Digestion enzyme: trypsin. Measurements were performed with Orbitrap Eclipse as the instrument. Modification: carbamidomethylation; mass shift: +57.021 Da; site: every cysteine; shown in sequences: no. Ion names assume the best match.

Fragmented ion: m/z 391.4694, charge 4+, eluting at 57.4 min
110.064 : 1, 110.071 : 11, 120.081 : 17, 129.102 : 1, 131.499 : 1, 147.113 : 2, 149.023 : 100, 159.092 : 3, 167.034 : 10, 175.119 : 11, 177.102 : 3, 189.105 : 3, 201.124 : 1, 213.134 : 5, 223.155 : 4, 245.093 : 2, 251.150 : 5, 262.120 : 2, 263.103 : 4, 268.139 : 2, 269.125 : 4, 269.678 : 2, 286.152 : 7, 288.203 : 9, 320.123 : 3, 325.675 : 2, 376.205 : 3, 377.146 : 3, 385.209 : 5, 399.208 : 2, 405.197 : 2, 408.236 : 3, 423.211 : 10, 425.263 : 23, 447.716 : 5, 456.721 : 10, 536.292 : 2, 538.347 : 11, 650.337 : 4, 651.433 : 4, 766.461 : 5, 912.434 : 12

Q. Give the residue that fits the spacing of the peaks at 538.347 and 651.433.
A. The residue matching the gap of 113.086 is leucine or isoleucine (L/I), residue mass 113.084.

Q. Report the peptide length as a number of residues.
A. 13 amino acid residues.

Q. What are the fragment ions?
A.
175.119: y1 +R
288.203: y2 +L
425.263: y3 +H
213.134: y3^2
538.347: y4 +I
269.678: y4^2
651.433: y5 +I
766.461: y6 +D
286.152: b2 +ER
423.211: b3 +H
536.292: b4 +L
650.337: b6 +GG
325.675: b6^2
399.208: b7^2 +F
912.434: b8 +D
456.721: b8^2
408.236: y3-NH3
268.139: b2-H2O
269.125: b2-NH3
405.197: b3-H2O
447.716: b8-H2O^2
223.155: int. HL-CO
251.150: int. HL
262.120: int. GGF
263.103: int. FD
320.123: int. GFD
377.146: int. GGFD
110.071: imm. H
120.081: imm. F

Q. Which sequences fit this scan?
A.
* ERHLGGFDIIHLR (confidence 0.99)

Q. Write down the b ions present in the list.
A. b2, b3, b4, b6, b7 and b8.

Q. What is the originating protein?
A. Ribosomal protein RPS4 (RPS4, A0A125YYJ1), residues 248 to 260.